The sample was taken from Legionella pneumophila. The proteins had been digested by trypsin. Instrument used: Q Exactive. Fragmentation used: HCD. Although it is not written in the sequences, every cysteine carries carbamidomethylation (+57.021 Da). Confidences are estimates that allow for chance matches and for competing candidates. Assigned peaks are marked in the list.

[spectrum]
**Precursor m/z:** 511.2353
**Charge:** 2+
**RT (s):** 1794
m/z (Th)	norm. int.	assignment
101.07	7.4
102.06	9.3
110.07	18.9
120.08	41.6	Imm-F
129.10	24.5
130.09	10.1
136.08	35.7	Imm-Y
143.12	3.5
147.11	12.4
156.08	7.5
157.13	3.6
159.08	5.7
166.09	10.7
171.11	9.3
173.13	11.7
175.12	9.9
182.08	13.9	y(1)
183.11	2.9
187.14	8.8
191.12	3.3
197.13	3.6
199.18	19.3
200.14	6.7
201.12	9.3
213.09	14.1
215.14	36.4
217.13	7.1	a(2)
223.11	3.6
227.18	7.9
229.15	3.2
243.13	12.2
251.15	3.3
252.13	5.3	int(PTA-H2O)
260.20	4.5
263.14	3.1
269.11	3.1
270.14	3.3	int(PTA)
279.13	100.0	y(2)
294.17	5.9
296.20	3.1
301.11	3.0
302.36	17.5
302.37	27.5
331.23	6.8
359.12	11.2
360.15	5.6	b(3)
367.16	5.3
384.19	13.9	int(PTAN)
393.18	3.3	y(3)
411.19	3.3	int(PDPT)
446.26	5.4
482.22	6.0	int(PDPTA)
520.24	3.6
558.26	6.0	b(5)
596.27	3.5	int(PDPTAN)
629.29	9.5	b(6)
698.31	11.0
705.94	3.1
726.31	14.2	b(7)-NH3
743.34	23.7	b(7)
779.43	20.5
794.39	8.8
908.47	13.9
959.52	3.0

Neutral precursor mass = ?
Computed: 1020.456 Da. Method: (m/z − 1.00728) × 2.

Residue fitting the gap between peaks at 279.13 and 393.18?
A residue mass of 114.04, that of asparagine (N), matches the observed gap of 114.05.

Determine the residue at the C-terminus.
Tyrosine, Y.

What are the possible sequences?
FPDPTANPY
Probability correct: 98%

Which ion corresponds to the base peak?
m/z 279.13 is identified as y(2), representing the last 2 residues (PY), charge 1+.

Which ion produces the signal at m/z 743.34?
m/z 743.34 represents b(7), namely the first 7 residues (FPDPTAN), charge 1+.